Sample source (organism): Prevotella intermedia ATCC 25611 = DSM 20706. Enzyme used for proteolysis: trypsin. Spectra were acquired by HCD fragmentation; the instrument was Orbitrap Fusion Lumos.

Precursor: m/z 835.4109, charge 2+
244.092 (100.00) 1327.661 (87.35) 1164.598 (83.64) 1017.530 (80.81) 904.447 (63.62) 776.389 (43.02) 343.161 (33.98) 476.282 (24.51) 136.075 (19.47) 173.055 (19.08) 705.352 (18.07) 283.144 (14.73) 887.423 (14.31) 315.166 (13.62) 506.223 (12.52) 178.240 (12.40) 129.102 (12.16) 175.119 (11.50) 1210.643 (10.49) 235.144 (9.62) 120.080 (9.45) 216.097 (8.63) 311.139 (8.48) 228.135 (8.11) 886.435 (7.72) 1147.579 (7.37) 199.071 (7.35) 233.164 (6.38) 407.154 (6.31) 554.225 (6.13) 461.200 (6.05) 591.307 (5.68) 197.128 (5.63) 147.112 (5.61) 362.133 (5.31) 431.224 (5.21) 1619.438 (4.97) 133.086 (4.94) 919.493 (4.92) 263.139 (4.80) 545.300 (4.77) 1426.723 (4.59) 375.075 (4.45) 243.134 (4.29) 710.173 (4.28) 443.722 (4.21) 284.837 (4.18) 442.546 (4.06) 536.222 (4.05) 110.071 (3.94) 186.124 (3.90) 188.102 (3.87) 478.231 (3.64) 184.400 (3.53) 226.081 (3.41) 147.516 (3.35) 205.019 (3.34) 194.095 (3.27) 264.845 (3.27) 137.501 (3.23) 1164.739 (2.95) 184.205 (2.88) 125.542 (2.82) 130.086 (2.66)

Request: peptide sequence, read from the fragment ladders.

The neutral mass of the precursor (m/z 835.4109, 2+) is 1668.807 Da.

Starting from water plus a proton (19.018), the y series reads from the C-terminus:
y1 175.119: +156.101 = R
y? 476.282: +301.163 = an open gap
y? 591.307: +115.025 = D
y? 705.352: +114.045 = N
y? 776.389: +71.037 = A
y? 904.447: +128.058 = Q
y? 1017.530: +113.083 = L/I
y? 1164.598: +147.068 = F
y? 1327.661: +163.063 = Y
y? 1426.723: +99.062 = V
Last y -> MH+ (whole peptide): 243.09 = possibly D + Q, or E + N, or G + W (order not shown)

b series (read from the N-terminus; start 1.007, a proton):
b2 173.055: +172.048 = possibly D + G (order not shown)
b3 244.092: +71.037 = A
b4 343.161: +99.069 = V
b5 506.223: +163.062 = Y

That gives <gap 172.048>AVYFLQAND<gap 301.163>R; these steps do not settle the rest. Any L could be I.

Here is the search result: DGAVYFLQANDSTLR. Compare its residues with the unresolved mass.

172.048 = DG (calculated 172.048)
301.163 = STL (calculated 301.164)
Total: 1668.811 Da calculated, 1668.807 Da from the precursor.

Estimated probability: 0.99
What each peak is:
* 120.080 = imm F
* 136.075 = imm Y
* 173.055 = b2
* 175.119 = y1
* 216.097 = a3
* 226.081 = b3-H2O
* 228.135 = internal GAV
* 235.144 = internal VY-CO
* 244.092 = b3
* 263.139 = internal VY
* 283.144 = internal YF-CO
* 311.139 = internal YF
* 315.166 = a4
* 343.161 = b4
* 443.722 = y8-H2O++
* 476.282 = y4
* 478.231 = a5
* 506.223 = b5
* 591.307 = y5
* 705.352 = y6
* 776.389 = y7
* 886.435 = y8-H2O
* 887.423 = y8-NH3
* 904.447 = y8
* 1017.530 = y9
* 1147.579 = y10-NH3
* 1164.598 = y10
* 1327.661 = y11
* 1426.723 = y12